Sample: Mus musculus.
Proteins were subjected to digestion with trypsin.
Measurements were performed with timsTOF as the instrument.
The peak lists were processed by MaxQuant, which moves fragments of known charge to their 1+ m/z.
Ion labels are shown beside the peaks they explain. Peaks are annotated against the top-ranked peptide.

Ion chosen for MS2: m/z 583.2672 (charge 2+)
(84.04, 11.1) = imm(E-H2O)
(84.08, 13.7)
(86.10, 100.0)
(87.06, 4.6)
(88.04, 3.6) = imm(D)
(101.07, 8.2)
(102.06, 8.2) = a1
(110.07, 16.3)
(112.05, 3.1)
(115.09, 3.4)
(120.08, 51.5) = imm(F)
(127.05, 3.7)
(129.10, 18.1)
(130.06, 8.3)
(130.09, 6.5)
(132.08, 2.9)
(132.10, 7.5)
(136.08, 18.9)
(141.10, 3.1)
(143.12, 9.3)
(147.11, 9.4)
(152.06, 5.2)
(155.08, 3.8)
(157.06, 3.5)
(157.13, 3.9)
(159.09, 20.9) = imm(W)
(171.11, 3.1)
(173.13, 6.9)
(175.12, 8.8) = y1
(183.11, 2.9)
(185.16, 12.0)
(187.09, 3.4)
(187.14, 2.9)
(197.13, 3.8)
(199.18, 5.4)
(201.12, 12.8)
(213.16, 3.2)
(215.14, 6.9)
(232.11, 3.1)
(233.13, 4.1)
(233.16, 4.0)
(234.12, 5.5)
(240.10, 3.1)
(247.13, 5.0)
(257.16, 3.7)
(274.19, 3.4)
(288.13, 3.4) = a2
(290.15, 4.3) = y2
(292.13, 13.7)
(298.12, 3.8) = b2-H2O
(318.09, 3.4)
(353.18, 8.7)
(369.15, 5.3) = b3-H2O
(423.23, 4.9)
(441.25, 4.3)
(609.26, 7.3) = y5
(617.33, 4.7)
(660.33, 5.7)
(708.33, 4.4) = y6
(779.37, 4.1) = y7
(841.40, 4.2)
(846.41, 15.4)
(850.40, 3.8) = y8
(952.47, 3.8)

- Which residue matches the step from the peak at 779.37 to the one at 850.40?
  The difference is 71.03, which corresponds to alanine (A), residue mass 71.04.

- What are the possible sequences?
  EWAAVFGDDR (very strong, 99%)

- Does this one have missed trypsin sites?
  None were missed.

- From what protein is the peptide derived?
  Islet cell autoantigen 1 (Ica1, A5A8K4), residues 388 to 397.

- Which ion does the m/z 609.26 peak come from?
  mz=609.26; ion=y5; description=the last 5 residues (FGDDR), charge 1+